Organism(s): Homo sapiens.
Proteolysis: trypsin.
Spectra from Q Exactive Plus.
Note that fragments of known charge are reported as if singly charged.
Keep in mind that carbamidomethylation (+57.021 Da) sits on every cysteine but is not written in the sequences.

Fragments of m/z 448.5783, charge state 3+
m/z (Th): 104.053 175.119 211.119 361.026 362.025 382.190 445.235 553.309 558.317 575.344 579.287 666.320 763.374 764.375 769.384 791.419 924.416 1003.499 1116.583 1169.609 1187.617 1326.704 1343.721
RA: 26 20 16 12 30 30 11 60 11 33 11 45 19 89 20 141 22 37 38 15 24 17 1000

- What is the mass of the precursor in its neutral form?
  It comes to 1342.713 Da, via (m/z − 1.00728) × 3.

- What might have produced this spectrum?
  ARLPDSELMRR, high, 99%

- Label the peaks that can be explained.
  y(1) +R: 175.12
y(4) +LMR: 575.34
y(6) +SE: 791.42
y(8) +PD: 1003.50
y(9) +L: 1116.58
b(5): 553.31
b(7) +SE: 769.38
b(10) +LMR: 1169.61
y(3)-NH3: 445.24
y(4)-NH3: 558.32
b(2)-NH3: 211.12
precursor: 1343.72
immonium M: 104.05

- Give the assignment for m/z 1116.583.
  The m/z 1116.583 peak is y(9), meaning the last 9 residues (LPDSELMRR), charge 1+.

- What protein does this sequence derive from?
  Protrudin (ZFYVE27, Q5T4F4), residues 115 to 125.